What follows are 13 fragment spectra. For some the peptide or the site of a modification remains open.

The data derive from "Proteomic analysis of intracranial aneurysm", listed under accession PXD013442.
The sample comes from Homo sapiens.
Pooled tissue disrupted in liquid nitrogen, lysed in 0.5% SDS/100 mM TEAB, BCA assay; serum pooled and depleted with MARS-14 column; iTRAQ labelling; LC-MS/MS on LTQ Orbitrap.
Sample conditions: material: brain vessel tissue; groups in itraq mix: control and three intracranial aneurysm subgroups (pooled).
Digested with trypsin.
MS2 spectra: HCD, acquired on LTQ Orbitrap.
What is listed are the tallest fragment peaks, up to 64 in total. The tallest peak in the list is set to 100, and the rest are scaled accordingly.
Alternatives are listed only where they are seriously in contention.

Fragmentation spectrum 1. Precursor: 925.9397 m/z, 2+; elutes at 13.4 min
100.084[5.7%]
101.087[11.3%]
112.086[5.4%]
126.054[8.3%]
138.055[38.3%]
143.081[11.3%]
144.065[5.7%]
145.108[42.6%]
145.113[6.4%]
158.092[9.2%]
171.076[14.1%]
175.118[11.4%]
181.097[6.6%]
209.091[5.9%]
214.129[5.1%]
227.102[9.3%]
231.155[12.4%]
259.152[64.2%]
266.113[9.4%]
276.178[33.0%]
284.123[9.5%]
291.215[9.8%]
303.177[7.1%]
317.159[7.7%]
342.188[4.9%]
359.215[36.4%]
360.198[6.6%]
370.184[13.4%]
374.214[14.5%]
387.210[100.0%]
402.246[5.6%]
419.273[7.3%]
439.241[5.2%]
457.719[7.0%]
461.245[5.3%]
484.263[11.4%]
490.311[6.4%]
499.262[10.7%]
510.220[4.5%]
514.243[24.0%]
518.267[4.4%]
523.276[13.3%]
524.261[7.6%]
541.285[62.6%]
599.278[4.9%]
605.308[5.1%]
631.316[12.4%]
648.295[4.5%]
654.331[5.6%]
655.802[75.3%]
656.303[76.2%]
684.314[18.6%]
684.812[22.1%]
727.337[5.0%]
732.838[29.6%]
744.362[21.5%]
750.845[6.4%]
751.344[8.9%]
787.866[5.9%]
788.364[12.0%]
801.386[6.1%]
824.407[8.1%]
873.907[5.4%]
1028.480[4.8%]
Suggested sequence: (+144.10)-NQPGP(+15.99)P(+15.99)GP(+15.99)P(+15.99)GP(+15.99)P(+15.99)GSAGAR (prob. 75%)
What each peak is:
112.086 imm R-NH3
143.081 internal-GP(+15.99)-CO
145.108 cleaved tag
158.092 y1-NH3+
171.076 internal-GP(+15.99)
175.118 y1+
227.102 internal-P(+15.99)P(+15.99)
231.155 a1+
259.152 b1+
284.123 internal-GP(+15.99)P(+15.99)
303.177 y3+
359.215 a2+
370.184 b2-NH3+
374.214 y4+
387.210 b2+
457.719 y10++
461.245 y5+
484.263 b3+
510.220 internal-P(+15.99)P(+15.99)GP(+15.99)P(+15.99)
514.243 y11++
518.267 y6+
523.276 b4-H2O+
524.261 b4-NH3+
541.285 b4+
599.278 y13++
631.316 y7+
654.331 b5+
655.802 y14++
656.303 y14++ isotope
684.314 y15++
684.812 y15++ isotope
727.337 y8-NH3+
732.838 y16++
744.362 y8+
787.866 y17-H2O++
801.386 y9+
824.407 b7+

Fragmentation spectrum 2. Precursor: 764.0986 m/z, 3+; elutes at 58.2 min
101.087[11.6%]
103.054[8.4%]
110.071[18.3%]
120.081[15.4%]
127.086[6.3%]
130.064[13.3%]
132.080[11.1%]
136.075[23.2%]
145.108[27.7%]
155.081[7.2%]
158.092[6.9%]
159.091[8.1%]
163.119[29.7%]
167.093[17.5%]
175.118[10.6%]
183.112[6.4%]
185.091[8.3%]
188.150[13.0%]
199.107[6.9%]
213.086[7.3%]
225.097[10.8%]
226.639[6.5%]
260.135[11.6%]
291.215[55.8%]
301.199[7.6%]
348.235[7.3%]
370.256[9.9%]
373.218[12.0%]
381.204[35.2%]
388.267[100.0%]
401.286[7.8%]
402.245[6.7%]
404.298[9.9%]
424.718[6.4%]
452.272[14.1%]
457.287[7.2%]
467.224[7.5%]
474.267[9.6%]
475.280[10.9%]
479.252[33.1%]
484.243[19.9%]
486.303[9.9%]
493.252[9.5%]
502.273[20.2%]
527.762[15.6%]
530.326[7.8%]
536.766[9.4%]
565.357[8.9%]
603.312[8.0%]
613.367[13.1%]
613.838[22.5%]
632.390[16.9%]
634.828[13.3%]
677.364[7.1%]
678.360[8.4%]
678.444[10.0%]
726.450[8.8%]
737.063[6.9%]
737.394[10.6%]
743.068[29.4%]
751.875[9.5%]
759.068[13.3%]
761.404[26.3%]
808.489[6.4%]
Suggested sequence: (+144.10)-LH(+57.02)IIEVGTPPTGNQPFPK(+144.10) (prob. 40%)
What each peak is:
110.071 imm H
120.081 imm F
145.108 cleaved tag
226.639 b2++
291.215 y1+
370.256 y2-H2O+
388.267 y2+
452.272 b2+
467.224 internal-PPTGN
565.357 b3+
613.838 y10++
632.390 y4+
678.444 b4+

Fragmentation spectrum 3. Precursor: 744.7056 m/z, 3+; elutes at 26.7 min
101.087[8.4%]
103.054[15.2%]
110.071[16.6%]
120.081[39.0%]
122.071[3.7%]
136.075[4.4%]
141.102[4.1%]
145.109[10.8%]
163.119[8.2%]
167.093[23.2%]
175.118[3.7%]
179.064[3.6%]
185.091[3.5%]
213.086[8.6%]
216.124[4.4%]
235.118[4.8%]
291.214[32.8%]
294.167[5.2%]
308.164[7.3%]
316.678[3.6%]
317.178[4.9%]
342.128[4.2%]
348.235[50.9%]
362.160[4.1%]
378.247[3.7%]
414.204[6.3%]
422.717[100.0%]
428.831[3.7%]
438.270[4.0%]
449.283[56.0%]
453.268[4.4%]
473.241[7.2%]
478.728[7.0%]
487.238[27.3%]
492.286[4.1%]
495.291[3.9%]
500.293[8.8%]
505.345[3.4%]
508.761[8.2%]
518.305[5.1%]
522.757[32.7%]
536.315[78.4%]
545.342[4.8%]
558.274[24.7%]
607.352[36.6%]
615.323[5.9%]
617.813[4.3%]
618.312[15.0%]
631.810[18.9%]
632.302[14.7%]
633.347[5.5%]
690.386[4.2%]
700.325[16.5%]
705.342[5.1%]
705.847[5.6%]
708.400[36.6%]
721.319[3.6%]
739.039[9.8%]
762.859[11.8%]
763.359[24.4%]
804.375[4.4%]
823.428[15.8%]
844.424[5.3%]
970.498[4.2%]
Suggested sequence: (+144.10)-HRH(+57.02)PDEAAFFDTASTGK(+144.10) (prob. 40%); or (+144.10)-H(+57.02)RHPDEAAFFDTASTGK(+144.10) (prob. 35%)
What each peak is, taking the likeliest candidate:
110.071 imm H
120.081 imm F
145.109 cleaved tag
185.091 internal-PD-CO
213.086 internal-PD
291.214 y1+
308.164 b3-NH3++
316.678 b3++
342.128 internal-PDE
348.235 y2+
414.204 b5-NH3++
422.717 b5++
438.270 b2+
449.283 y3+
478.728 b6-NH3++
487.238 b6++
518.305 y4-H2O+
522.757 b7++
536.315 y4+
558.274 b8++
607.352 y5+
615.323 b3-NH3+
631.810 b9++
690.386 y6-H2O+
705.342 b10++
705.847 b10++ isotope
708.400 y6+
762.859 b11++
804.375 b12-H2O++
823.428 y7+
844.424 b5+
970.498 y8+

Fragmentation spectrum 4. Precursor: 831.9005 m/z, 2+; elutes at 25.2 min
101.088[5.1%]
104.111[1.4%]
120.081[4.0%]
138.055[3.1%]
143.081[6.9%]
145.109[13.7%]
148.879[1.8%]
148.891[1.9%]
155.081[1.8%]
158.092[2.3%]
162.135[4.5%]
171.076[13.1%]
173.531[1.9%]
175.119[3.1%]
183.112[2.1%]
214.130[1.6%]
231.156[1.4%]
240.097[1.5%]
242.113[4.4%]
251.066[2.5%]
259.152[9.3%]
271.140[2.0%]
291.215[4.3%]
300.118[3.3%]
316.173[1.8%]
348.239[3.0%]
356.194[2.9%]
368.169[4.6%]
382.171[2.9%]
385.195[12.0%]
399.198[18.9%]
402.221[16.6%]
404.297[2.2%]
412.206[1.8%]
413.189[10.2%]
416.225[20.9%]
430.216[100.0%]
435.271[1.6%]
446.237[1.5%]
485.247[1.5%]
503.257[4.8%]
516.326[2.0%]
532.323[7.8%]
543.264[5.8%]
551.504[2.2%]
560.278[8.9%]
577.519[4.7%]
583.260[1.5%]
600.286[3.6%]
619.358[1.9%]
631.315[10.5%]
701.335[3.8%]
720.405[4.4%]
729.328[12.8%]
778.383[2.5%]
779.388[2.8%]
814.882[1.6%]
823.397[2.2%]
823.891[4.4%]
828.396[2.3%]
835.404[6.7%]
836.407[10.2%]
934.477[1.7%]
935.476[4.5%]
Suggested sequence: (+144.10)-NGNP(+15.99)GEVGFAGSP(+15.99)GAR (prob. 75%)
What each peak is:
120.081 imm F
143.081 internal-P(+15.99)G-CO
145.109 cleaved tag
158.092 y1-NH3+
171.076 internal-P(+15.99)G
175.119 y1+
231.156 a1+
242.113 internal-P(+15.99)GA
259.152 b1+
300.118 internal-P(+15.99)GE
316.173 b2+
399.198 y4-NH3+
402.221 a3+
412.206 b3-H2O+
413.189 b3-NH3+
416.225 y4+
430.216 b3+
485.247 y5-H2O+
503.257 y5+
543.264 b4+
560.278 y6+
583.260 b5-NH3+
600.286 b5+
631.315 y7+
701.335 a6+
729.328 b6+
778.383 y8+
828.396 b7+
835.404 y9+
934.477 y10+

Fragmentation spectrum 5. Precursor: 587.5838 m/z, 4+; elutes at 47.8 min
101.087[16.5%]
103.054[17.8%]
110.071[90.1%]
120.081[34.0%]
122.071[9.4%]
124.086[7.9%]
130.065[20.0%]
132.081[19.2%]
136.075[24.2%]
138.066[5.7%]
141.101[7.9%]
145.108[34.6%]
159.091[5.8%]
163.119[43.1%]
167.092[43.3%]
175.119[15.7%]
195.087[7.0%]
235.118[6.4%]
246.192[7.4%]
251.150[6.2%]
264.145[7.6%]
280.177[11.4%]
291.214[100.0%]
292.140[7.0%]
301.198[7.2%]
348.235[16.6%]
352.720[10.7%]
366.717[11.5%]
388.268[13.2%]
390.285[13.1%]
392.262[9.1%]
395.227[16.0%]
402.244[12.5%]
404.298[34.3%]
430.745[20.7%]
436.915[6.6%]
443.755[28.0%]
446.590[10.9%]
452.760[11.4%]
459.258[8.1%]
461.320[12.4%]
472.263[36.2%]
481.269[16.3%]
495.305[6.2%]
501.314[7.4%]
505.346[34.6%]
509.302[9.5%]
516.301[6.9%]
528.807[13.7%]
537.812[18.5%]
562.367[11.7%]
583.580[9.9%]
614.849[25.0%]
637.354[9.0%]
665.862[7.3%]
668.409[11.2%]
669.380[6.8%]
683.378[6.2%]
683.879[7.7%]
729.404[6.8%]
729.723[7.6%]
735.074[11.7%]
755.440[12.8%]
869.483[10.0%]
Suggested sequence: (+144.10)-WK(+144.10)E(+57.02)ATIPGHLNSYTIK(+144.10) (prob. 70%)
What each peak is:
110.071 imm H
136.075 imm Y
145.108 cleaved tag
159.091 imm W
167.092 internal-GH-CO
195.087 internal-GH
251.150 internal-HL
291.214 y1+
292.140 internal-PGH
395.227 b3++
404.298 y2+
430.745 b4++
472.263 b5-H2O++
481.269 b5++
505.346 y3+
528.807 b6-H2O++
537.812 b6++
614.849 b8++
637.354 y10++
668.409 y4+
683.378 b9++
683.879 b9++ isotope
755.440 y5+
869.483 y6+

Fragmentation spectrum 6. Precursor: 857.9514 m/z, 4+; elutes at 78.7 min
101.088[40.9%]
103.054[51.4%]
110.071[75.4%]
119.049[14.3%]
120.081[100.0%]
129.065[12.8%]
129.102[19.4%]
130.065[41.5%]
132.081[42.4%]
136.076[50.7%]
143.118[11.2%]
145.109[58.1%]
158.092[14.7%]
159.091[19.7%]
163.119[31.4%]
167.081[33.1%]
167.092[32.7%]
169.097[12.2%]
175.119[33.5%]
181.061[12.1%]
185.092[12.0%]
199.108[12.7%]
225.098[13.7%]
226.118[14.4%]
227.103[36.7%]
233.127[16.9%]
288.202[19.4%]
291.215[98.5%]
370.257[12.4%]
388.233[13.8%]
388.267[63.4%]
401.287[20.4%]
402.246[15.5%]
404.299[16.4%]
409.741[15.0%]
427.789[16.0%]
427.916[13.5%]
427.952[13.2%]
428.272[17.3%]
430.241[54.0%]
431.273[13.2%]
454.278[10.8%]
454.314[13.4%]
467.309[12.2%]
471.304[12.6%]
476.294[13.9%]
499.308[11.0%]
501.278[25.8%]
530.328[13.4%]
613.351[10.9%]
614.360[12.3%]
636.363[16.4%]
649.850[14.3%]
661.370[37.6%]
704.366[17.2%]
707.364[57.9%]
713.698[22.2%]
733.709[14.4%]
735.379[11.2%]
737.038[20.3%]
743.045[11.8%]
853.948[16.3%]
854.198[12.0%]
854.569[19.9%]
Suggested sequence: (+144.10)-NSLFEYQK(+144.10)N(+0.98)NK(+144.10)DSHSLTTNIMEILR (prob. 65%); or (+144.10)-NSLFEYQK(+144.10)NN(+0.98)K(+144.10)DSHSLTTNIMEILR (prob. 10%); or (+144.10)-NSLFEYQK(+144.10)NNK(+144.10)DSHSLTTN(+0.98)IMEILR (prob. 5%)
What each peak is, taking the likeliest candidate:
110.071 imm H
120.081 imm F
136.076 imm Y
145.109 cleaved tag
158.092 y1-NH3+
175.119 y1+
288.202 y2+
401.287 y3+
431.273 a3+
530.328 y4+
649.850 b8++
661.370 y5+
707.364 b9++
713.698 b14+++
735.379 b5+

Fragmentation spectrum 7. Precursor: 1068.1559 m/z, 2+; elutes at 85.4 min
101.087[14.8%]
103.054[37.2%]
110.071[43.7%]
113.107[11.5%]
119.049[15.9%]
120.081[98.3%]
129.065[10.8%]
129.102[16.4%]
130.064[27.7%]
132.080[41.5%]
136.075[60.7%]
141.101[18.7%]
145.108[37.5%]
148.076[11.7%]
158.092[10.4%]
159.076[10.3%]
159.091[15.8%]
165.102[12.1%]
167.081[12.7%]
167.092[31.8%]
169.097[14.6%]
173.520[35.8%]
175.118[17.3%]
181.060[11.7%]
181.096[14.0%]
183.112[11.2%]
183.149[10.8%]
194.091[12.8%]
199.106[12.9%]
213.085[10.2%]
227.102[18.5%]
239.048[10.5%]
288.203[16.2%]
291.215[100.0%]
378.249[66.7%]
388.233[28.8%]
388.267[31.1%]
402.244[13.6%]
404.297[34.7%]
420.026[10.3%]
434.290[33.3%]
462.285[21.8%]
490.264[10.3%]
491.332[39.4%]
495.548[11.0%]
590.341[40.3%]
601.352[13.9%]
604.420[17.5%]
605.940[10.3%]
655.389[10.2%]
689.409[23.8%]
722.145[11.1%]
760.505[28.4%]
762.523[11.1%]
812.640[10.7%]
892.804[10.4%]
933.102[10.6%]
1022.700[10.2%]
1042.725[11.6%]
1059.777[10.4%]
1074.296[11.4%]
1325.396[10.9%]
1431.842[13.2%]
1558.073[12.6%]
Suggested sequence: (+144.10)-LGFQVWLK(+144.10)NGVILSK(+144.10) at M+1 (prob. 95%)
Formula: C94[13C]9H168N23[15N]3O22
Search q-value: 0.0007
Protein: Transgelin (TAGLN, Q01995)
Order not shown by the fragments: L1-F3, W6-N9
What each peak is:
120.081 imm F
145.108 cleaved tag
159.091 imm W
291.215 y1+
378.249 y2+
434.290 a3+
462.285 b3+
491.332 y3+
590.341 b4+
604.420 y4+
689.409 b5+
760.505 y6+
1431.842 b10+

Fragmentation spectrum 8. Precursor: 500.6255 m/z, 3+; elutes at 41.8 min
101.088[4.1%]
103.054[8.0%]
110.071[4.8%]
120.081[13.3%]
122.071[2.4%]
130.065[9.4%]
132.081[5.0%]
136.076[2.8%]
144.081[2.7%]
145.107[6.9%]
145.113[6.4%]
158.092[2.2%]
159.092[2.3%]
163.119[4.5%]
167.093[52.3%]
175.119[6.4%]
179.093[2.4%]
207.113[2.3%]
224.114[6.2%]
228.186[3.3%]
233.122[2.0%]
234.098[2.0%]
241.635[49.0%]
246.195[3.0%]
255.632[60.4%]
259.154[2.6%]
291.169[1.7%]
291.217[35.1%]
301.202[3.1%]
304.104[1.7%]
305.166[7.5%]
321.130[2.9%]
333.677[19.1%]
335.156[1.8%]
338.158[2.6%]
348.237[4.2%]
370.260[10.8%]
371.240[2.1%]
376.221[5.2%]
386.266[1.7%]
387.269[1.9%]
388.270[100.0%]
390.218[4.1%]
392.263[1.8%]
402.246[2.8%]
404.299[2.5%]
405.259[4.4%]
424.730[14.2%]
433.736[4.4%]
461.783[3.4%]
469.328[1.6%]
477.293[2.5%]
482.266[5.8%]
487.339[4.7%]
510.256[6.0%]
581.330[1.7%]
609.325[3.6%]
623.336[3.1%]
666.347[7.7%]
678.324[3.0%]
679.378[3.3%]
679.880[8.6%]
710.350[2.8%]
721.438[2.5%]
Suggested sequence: (+144.10)-NGH(+57.02)VGISFVPK(+144.10) (prob. 75%)
What each peak is:
110.071 imm H
120.081 imm F
255.632 b3++
259.154 b1+
291.217 y1+
305.166 b4++
333.677 b5++
370.260 y2-H2O+
371.240 y2-NH3+
388.270 y2+
390.218 b6++
424.730 b7-H2O++
433.736 b7++
469.328 y3-H2O+
482.266 a3+
487.339 y3+
510.256 b3+
581.330 a4+
609.325 b4+
666.347 b5+
721.438 y5+

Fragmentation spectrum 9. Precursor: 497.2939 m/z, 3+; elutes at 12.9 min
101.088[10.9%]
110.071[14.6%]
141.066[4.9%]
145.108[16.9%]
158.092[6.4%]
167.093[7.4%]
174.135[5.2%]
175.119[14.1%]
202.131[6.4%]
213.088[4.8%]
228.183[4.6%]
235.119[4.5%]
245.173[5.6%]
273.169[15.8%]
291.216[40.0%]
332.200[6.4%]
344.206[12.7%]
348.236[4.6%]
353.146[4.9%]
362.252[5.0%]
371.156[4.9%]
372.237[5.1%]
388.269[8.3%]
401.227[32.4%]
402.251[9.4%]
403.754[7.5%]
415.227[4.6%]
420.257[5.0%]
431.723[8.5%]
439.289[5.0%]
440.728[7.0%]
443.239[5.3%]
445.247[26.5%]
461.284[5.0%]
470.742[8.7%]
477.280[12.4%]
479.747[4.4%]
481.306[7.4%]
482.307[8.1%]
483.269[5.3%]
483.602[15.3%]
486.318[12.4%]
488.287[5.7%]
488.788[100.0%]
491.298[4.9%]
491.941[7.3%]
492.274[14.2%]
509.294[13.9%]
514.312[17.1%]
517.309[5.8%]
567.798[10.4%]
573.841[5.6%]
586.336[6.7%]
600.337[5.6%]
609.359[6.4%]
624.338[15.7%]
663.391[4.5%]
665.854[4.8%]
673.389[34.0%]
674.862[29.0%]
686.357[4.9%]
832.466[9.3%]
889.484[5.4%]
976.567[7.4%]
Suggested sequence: (+144.10)-GAAGIP(+15.99)GGK(+144.10)GEK(+144.10) (prob. 75%)
What each peak is:
145.108 cleaved tag
174.135 a1+
202.131 b1+
245.173 a2+
273.169 b2+
291.216 y1+
344.206 b3+
401.227 b4+
402.251 y2-H2O+
403.754 y5++
420.257 y2+
477.280 y3+
486.318 a5+
488.788 y7++
514.312 b5+
573.841 y9++
600.337 b11++
609.359 y10++
686.357 internal-P(+15.99)GGK(+144.10)GE
976.567 y7+

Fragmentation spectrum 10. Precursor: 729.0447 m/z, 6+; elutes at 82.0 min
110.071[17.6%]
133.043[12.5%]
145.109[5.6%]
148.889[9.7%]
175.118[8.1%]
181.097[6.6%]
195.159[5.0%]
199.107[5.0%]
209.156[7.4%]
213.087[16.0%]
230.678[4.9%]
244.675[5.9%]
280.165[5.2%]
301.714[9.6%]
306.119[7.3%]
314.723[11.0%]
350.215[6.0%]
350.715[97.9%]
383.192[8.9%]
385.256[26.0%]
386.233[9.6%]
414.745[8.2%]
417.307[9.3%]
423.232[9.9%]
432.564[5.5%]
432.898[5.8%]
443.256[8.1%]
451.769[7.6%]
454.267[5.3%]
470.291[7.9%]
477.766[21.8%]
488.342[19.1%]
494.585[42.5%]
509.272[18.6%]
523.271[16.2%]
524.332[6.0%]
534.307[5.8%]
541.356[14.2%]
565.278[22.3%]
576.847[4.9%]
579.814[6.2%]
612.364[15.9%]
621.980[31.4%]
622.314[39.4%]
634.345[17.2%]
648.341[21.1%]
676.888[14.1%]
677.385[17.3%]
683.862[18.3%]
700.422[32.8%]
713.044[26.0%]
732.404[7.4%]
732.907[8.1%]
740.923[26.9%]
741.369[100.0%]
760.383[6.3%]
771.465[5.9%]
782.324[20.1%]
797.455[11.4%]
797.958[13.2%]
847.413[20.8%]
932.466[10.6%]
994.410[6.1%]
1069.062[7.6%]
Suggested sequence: (+144.10)-LETLVAEVQAWK(+144.10)EC(+57.02)AVNTFLTEN(+0.98)SPYSLLEVLC(+57.02)PR (prob. 20%); or (+144.10)-LETLVAEVQAWK(+144.10)EC(+57.02)AVN(+0.98)TFLTENSPYSLLEVLC(+57.02)PR (prob. 15%)
What each peak is, taking the likeliest candidate:
133.043 imm C(cam)
145.109 cleaved tag
175.118 y1+
700.422 b5+
771.465 b6+

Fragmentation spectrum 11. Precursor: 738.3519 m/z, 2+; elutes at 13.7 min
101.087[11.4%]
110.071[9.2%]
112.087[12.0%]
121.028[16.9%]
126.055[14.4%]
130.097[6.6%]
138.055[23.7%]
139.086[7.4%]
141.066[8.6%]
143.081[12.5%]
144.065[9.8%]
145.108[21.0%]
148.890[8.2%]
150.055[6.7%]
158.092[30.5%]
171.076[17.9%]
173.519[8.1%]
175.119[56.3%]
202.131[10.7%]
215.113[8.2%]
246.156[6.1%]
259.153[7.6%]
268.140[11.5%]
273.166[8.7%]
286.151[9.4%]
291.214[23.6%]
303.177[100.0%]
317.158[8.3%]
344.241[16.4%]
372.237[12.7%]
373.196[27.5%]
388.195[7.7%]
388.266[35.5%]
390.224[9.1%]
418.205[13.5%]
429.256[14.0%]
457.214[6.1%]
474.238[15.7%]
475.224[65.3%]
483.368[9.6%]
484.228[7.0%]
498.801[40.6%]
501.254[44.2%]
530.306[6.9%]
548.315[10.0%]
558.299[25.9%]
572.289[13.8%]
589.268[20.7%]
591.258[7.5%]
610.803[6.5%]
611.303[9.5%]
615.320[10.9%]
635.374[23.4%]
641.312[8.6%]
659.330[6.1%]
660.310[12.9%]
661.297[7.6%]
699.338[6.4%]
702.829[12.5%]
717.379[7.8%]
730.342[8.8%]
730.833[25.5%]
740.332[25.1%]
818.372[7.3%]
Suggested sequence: (+144.10)-GGNQASVEN(+0.98)GNAGR (prob. 60%); or (+144.10)-GGNQASVENGN(+0.98)AGR (prob. 35%)
Protein: Extracellular superoxide dismutase [Cu-Zn] (SOD3, P08294)
What each peak is, taking the likeliest candidate:
112.087 imm R-NH3
145.108 cleaved tag
158.092 y1-NH3+
175.119 y1+
202.131 b1+
215.113 y2-NH3+
259.153 b2+
286.151 y3-NH3+
303.177 y3+
373.196 b3+
457.214 y5-NH3+
474.238 y5+
484.228 b4-NH3+
501.254 b4+
572.289 b5+
589.268 y6+
641.312 b6-H2O+
659.330 b6+

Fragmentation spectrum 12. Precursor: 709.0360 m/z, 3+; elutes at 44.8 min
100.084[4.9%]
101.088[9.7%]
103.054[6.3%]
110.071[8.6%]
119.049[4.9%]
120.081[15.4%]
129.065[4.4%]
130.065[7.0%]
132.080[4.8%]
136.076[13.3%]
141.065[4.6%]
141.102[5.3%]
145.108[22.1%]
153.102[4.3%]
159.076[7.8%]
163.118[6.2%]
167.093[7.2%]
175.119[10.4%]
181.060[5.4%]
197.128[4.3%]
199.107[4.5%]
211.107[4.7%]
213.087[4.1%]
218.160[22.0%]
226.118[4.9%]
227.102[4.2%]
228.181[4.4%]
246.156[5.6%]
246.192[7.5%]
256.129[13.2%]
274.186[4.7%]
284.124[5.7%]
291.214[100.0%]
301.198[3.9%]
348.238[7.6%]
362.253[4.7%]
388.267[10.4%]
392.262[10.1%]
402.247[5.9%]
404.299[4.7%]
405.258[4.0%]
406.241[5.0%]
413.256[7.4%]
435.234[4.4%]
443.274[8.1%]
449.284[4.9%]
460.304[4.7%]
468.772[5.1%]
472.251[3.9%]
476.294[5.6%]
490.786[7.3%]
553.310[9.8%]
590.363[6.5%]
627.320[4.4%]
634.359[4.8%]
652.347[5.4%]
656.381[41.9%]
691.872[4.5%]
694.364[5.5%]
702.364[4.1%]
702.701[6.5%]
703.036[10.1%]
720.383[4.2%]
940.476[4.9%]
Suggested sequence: (+144.10)-TPEVDD(+57.02)EALEK(+144.10)FDK(+144.10) (prob. 15%); or (+144.10)-TPEVDDE(+57.02)ALEK(+144.10)FDK(+144.10) (prob. 15%); or (+144.10)-TPEVD(+57.02)DEALEK(+144.10)FDK(+144.10) (prob. 15%); or (+144.10)-TPE(+57.02)VDDEALEK(+144.10)FDK(+144.10) (prob. 15%)
What each peak is, taking the likeliest candidate:
120.081 imm F
145.108 cleaved tag
218.160 a1+
246.156 b1+
274.186 y1-NH3+
291.214 y1+
406.241 y2+
413.256 y4++
468.772 y5-H2O++
472.251 b3+
553.310 y3+
627.320 y13+++
634.359 y8++
703.036 precursor-H2O+++
720.383 y9++
940.476 y13++

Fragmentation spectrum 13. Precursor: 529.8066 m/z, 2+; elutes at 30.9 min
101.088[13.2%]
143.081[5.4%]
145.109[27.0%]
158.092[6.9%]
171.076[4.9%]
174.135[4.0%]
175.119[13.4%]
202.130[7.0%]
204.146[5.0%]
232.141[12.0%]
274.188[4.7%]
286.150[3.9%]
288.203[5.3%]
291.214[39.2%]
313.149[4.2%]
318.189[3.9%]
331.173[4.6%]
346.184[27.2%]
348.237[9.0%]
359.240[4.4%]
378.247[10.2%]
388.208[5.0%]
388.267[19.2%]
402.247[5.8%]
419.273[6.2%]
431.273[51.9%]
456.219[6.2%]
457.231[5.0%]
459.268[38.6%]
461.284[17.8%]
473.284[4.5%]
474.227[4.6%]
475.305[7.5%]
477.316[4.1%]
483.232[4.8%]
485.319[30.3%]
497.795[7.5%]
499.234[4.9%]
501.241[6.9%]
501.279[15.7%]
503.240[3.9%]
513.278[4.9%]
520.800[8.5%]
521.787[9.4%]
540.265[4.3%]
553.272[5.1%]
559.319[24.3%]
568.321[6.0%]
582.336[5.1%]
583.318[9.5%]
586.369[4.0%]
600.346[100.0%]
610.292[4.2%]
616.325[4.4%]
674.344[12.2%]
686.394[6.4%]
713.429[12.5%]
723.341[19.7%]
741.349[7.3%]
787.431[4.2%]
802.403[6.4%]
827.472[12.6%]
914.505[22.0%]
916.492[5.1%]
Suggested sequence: (+144.10)-SNIPTNLR (prob. 99%)
Formula: C42[13C]3H79N14[15N]O14
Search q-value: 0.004
Protein: Fibrinogen beta chain (FGB, P02675)
Order not shown by the fragments: P4-T5
What each peak is:
145.109 cleaved tag
158.092 y1-NH3+
175.119 y1+
204.146 a1+
232.141 b1+
288.203 y2+
313.149 internal-PTN
318.189 a2+
346.184 b2+
402.247 y3+
431.273 a3+
459.268 b3+
520.800 precursor-H2O++
582.336 y5-H2O+
583.318 y5-NH3+
600.346 y5+
713.429 y6+
827.472 y7+